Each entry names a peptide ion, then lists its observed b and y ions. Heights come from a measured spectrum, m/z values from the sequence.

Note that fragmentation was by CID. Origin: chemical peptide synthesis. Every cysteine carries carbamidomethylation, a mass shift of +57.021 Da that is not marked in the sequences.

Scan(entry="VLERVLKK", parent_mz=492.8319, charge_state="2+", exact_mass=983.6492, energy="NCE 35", mzs=[147.113,213.160,275.208,322.234,342.202,386.756,388.292,419.779,443.298,498.303,597.372,643.461,710.456,772.504,838.551,885.588], intensities=[98,56,56,28,28,28,28,42,84,28,70,70,338,113,999,14], assignment=["y1","b2","y2","y5++","b3","y6++","y3","b7++","y7++","b4","b5","y5","b6","y6","b7","y7"])

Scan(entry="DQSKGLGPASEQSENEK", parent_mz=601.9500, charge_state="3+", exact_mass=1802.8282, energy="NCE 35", mzs=[244.093,258.624,276.155,331.125,367.669,390.198,392.203,427.722,432.191,459.220,471.238,475.707,519.241,535.759,559.752,588.262,606.273,629.325,643.305,644.804,673.315,686.347,707.826,734.332,737.363,764.847,780.879,829.369,854.437,863.374,941.469,950.406,1021.443,1070.511], intensities=[170,30,30,30,60,130,40,150,40,30,90,140,170,230,190,220,60,260,120,20,60,160,100,460,70,90,999,130,150,150,50,220,30,50], assignment=["b2","b5++","y2","b3","y6++","y3","b8++","b9++","y7++","b4","b10++","y8++","y4","b11++","y10++","y11++","y5","b6","b13++","y12++","y13++","b7","b14++","y6","y14++","b15++","y15++","b16++","b9","y7","b10","y8","y9","b11"])

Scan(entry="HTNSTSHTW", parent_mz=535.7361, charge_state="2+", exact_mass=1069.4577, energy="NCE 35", mzs=[205.097,239.114,306.145,316.145,383.167,433.691,440.189,443.204,467.207,530.236,628.269,631.283,718.315,765.327,832.358,866.375,933.406], intensities=[90,100,310,20,190,999,20,220,40,40,20,30,50,290,270,40,150], assignment=["y1","b2","y2","y5++","b7++","b8++","b4","y3","y8++","y4","b6","y5","y6","b7","y7","b8","y8"])

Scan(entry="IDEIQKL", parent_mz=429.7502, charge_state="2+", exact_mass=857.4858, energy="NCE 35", mzs=[132.102,229.118,260.197,315.695,358.161,364.203,373.208,388.255,471.245,501.340,599.304,630.382,727.398,745.409], intensities=[100,569,260,20,280,300,280,280,160,300,250,999,300,490], assignment=["y1","b2","y2","y5++","b3","b6++","y6++","y3","b4","y4","b5","y5","b6","y6"])

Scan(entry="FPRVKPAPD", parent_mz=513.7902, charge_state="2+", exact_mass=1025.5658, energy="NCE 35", mzs=[231.098,245.128,302.135,313.679,363.227,391.730,399.187,401.230,440.256,447.271,500.298,527.282,626.351,628.393,725.446,782.452,796.483,879.505], intensities=[500,10,20,10,130,20,140,30,70,100,40,10,80,360,60,20,999,20], assignment=["y2","b2","y3","y6++","b6++","y7++","y4","b3","y8++","b8++","b4","y5","y6","b5","b6","y7","b7","y8"])